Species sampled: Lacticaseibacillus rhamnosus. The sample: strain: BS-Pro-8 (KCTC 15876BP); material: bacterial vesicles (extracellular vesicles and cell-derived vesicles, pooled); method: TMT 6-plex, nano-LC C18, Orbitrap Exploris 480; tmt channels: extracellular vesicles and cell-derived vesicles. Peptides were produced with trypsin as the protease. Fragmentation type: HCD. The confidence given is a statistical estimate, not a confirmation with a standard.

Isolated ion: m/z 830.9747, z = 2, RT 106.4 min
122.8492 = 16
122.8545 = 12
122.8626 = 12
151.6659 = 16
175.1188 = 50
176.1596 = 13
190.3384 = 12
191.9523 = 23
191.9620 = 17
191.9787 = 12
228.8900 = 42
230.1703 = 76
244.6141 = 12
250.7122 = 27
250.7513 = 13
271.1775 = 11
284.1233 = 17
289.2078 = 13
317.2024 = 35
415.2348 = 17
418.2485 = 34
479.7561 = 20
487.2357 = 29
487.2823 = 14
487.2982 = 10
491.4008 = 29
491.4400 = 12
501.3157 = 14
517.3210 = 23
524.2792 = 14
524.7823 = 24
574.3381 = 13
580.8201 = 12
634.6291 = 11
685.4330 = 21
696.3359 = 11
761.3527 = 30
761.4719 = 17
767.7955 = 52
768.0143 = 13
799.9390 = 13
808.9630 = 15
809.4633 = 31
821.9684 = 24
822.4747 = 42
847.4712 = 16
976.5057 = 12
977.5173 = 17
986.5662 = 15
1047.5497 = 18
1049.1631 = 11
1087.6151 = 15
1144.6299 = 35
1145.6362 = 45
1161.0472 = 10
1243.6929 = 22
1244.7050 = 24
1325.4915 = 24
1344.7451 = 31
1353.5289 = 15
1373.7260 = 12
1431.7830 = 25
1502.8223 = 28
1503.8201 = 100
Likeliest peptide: [TMT6plex]-STVGTATEALNVIR
Assignment confidence: almost certain, 99%
Elemental formula: C68[13C]4H126N19[15N]O24; Theoretical neutral mass: 1659.9358 Da; Precursor error: -0.6 ppm; Cleavages seen: 11 of 13
Annotated peaks:
175.12,y1
501.32,y4
685.43,y6
986.57,y9
1087.62,y10
1144.63,y11
1243.69,y12
1344.75,y13
317.20,b1
418.25,b2
517.32,b3
574.34,b4
847.47,b7
976.51,b8
1047.55,b9
1373.73,b12
271.18,y2-NH3
289.21,a1
821.97,parent-H2O++
230.17,tag ion
822.47,parent-H2O++ iso1
1145.64,y11 iso1
1244.71,y12 iso1